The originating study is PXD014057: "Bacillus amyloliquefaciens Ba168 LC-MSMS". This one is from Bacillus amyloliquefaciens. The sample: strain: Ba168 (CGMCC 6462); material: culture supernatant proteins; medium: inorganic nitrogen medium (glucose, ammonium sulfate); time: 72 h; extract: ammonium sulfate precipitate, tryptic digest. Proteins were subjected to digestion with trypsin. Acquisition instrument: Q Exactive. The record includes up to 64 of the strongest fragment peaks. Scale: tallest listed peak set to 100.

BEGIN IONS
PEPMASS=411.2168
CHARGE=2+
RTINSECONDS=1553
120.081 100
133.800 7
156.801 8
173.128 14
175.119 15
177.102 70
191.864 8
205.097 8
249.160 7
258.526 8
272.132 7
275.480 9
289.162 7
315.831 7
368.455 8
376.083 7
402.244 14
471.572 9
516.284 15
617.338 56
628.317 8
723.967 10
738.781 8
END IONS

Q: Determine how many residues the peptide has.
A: 7 residues in total.

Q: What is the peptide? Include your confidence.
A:
1. GFTNINR (confident, 99%)

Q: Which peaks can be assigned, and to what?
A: 175.119 = y1 +R | 289.162 = y2 +N | 402.244 = y3 +I | 516.284 = y4 +N | 617.338 = y5 +T | 205.097 = b2 +GF | 272.132 = y2-NH3 | 177.102 = a2 | 120.081 = F immonium

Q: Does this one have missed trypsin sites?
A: None.